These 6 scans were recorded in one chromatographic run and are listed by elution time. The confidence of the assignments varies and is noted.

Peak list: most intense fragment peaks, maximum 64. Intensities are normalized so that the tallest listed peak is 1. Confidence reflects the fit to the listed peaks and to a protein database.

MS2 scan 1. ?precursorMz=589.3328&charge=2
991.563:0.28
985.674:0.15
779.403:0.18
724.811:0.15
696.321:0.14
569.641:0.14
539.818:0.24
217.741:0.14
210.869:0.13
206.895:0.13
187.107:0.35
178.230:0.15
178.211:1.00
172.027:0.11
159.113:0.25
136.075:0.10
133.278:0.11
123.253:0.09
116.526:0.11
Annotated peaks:
779.403 → y5+
991.563 → y7+
187.107 → b2+
159.113 → a2+
Match: SVVLEK[GG]NFK (0.55); alternatively SVVLEKNFK[GG] (0.35)

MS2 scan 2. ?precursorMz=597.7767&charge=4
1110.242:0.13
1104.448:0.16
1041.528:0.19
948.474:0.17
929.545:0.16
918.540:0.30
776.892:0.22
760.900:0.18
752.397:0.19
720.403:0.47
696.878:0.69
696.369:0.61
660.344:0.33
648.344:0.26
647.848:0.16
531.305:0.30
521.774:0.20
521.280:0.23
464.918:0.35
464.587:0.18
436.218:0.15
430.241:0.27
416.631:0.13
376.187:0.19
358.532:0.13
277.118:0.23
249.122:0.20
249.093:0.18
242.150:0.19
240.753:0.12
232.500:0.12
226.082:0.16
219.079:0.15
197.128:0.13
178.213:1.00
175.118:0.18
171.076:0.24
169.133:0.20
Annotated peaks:
175.118 → y1+
531.305 → y3+
660.344 → y4+
1041.528 → y8+
521.280 → y8++
226.082 → b2-H2O+
Match: ENPVGTFHC[Carbamidomethyl]SMSPGNLEK[GG]NR (0.60); alternatively another sequence or form (0.40)

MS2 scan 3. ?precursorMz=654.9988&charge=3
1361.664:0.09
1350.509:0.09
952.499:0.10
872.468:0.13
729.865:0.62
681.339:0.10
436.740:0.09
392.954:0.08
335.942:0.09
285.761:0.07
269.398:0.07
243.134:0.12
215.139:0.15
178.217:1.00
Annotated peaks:
872.468 → y7+
436.740 → y7++
1361.664 → y11+
681.339 → y11++
729.865 → y12++
243.134 → b2+
215.139 → a2+
Match: ELVYPPDYNPEGK[GG]VTK (0.85); alternatively ELVYPPDYNPEGKVTK[GG] (0.05)
Cleavages seen: 4 of 15

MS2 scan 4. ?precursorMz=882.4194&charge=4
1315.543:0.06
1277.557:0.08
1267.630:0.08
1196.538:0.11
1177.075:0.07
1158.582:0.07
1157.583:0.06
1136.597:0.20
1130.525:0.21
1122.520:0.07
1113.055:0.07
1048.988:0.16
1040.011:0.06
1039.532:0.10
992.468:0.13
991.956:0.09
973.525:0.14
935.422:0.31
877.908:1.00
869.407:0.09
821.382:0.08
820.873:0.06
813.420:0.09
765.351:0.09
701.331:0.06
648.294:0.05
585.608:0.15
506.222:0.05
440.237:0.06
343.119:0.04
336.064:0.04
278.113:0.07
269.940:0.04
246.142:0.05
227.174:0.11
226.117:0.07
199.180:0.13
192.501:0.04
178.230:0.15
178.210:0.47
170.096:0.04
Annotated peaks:
440.237 → y3+
813.420 → y5+
1157.583 → y8+
765.351 → y12++
877.908 → y14++
585.608 → y14+++
935.422 → y15++
991.956 → y16++
1048.988 → y17++
1130.525 → y18++
1277.557 → y20++
227.174 → b2+
973.525 → b10+
1136.597 → b11+
1267.630 → b12+
820.873 → y13-NH3++
869.407 → y14-NH3++
199.180 → a2+
226.117 → internal PQ
278.113 → internal YN
506.222 → internal YNLD
821.382 → y13-NH3++ 13C
1158.582 → y8+ 13C
Match: LLVGAADGYLYMYNLDPQEGGEC[Carbamidomethyl]ALMK[GG]QHR (0.90)
Cleavages seen: 12 of 29

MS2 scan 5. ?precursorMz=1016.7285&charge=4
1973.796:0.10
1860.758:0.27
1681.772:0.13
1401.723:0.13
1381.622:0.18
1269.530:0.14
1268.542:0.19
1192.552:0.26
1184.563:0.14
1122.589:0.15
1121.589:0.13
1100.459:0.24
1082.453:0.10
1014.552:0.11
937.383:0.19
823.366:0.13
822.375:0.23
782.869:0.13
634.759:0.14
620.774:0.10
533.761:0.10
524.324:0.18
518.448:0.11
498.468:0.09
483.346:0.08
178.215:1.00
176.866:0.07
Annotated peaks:
822.375 → y8+
937.383 → y9+
1100.459 → y10+
1860.758 → y16+
1192.552 → y20++
1082.453 → b9+
1268.542 → b10+
634.759 → b10++
1381.622 → b11+
782.869 → b13-NH3++
Match: LQAEWHDSDWILSVPAK[GG]LPEIEEYYDGNTSSNSR (0.60); alternatively another sequence or form (0.40)

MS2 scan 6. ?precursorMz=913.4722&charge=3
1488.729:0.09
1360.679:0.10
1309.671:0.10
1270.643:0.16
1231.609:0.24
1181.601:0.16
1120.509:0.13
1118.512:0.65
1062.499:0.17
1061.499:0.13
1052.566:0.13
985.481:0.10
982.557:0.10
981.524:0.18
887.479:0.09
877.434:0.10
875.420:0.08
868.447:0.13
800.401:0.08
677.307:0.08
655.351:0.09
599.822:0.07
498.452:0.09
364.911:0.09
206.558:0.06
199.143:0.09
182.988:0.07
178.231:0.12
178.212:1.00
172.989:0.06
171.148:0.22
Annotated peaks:
1061.499 → y9+
1118.512 → y10+
1231.609 → y11+
1488.729 → y13+
1270.643 → y22++
199.143 → b2+
171.148 → a2+
1062.499 → y9+ 13C
Match: VVPTEK[GG]GQLLAEQLGFDFFEASAK (0.60); alternatively another sequence or form (0.40)

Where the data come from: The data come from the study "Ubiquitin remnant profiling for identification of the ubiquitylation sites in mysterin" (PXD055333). The sample is from Homo sapiens. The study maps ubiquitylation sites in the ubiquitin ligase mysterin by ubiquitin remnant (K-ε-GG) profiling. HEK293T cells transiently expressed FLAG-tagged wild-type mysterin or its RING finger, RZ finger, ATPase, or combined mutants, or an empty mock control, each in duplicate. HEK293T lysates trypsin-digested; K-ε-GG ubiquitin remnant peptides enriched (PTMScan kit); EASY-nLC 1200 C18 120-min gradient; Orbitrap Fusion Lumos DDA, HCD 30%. Sample details: strain: HEK293T; material: cells; genotype: mysterin RING finger mutant (H4014N) overexpression; extract: K-ε-GG ubiquitin remnant peptide enrichment. Proteins were subjected to digestion with trypsin. Fragmentation by HCD; spectra measured on Orbitrap Fusion Lumos.